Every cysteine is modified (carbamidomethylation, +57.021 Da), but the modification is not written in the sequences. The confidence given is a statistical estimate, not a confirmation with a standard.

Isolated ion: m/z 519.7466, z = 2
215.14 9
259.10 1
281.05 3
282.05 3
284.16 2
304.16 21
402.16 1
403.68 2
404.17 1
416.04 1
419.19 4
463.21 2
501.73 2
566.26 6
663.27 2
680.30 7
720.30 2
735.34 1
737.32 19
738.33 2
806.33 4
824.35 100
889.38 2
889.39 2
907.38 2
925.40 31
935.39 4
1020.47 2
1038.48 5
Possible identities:
1. LTSGNFDER - high
Mods: none; Molecular formula: C43H67N13O17; Mass error: +0.8 ppm; Matched intensity: 91%; Cleavages seen: 7 of 8; Residues whose order the peaks leave open: E8-R9
Interpreted peaks: 215.14 = b2, 259.10 = internal-SGN, 284.16 = b3-H2O, 304.16 = y2, 402.16 = y3-NH3, 403.68 = y7-H2O 2+, 404.17 = y7-NH3 2+, 419.19 = y3, 463.21 = y8 2+, 566.26 = y4, 663.27 = y5-NH3, 680.30 = y5, 720.30 = y6-NH3, 735.34 = b7, 737.32 = y6, 806.33 = y7-H2O, 824.35 = y7, 907.38 = y8-H2O, 925.40 = y8, 1038.48 = precursor

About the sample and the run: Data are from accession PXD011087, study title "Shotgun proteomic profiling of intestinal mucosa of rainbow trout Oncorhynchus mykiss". Species: Oncorhynchus mykiss. The proteins had been digested by trypsin. Spectrometer: TripleTOF 5600.